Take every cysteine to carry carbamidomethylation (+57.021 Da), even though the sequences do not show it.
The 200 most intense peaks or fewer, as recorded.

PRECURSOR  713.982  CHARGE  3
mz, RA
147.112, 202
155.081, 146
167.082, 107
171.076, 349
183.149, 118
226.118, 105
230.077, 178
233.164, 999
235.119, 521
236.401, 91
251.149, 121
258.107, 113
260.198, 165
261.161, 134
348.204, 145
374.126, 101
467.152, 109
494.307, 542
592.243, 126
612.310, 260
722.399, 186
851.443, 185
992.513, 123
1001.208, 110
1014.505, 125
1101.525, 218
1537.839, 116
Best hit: FLGSNDEEM[Oxidation]SYENNPHIK (prob. 90%)
Modifications: oxidation on M9 | Matched intensity: 65% | Backbone bonds with an ion: 8 of 17 | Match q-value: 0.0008 | Order taken from the database: F1-L2, G3-M9, P15-H16
Labelled peaks:
  147.112 y1
  230.077 int. ND
  233.164 a2
  235.119 int. PH
  251.149 int. HI
  260.198 y2
  261.161 b2
  348.204 int. PHI
  494.307 y4
  722.399 y6
  851.443 y7
  1014.505 y8
  1101.525 y9

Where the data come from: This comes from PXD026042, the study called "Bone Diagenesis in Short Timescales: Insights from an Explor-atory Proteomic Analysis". Sampled organism(s): Rattus rattus. Sample conditions: material: limb bone; extract: acid-insoluble guanidine hydrochloride extract. Cleavage enzyme: trypsin. The mass spectrometer used for acquisition was Q Exactive HF.